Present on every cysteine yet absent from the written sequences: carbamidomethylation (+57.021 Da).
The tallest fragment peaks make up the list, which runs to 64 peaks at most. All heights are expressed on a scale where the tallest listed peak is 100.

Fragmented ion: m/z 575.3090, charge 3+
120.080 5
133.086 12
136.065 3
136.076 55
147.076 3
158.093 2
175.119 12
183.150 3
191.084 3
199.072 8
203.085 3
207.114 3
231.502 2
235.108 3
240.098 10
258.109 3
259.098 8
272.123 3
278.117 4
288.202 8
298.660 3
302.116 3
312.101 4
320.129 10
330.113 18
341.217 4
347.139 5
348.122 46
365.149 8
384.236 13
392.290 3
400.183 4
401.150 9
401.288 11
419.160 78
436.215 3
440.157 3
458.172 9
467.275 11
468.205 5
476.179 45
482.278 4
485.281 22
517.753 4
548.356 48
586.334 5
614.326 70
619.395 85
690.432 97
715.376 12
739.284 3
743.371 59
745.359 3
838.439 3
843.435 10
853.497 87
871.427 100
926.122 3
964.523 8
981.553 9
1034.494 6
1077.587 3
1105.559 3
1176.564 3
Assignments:
Imm-F: 120.08
Imm-Y: 136.08
y1-NH3: 158.09
y1: 175.12
int. YA-CO: 207.11
int. YA: 235.11
int. EQ-H2O: 240.10
int. EQ: 258.11
y2: 288.20
b6-H2O^2: 298.66
b4: 384.24
y3: 401.29
b8^2: 436.22
b5-H2O: 467.28
b5: 485.28
b9^2: 517.75
y4: 548.36
a6: 586.33
b6: 614.33
y5: 619.40
y6: 690.43
a7: 715.38
b7: 743.37
a8: 843.44
y7: 853.50
b8: 871.43
y8-NH3: 964.52
y8: 981.55
b9: 1034.49
b11: 1176.56
Call: RGGLTEEQYAAFLLR [near certain]
Modifications: none
Explained intensity: 70%
Backbone bonds with an ion: 11 of 14
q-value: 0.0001
Measured neutral mass: 1722.905 Da
Residues the ladder does not order: R1-L4

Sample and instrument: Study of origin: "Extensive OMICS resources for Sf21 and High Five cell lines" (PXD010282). Organisms in this study: Spodoptera frugiperda and Trichoplusia ni. Recorded for this sample: strain: High Five; material: cells; extract: tryptic peptides, high pH reversed-phase prefractionated; method: MaxQuant Andromeda peak list, HCD FTMS. enzyme=trypsin. Fragment m/z values are singly charged equivalents where a charge could be assigned, and as recorded otherwise.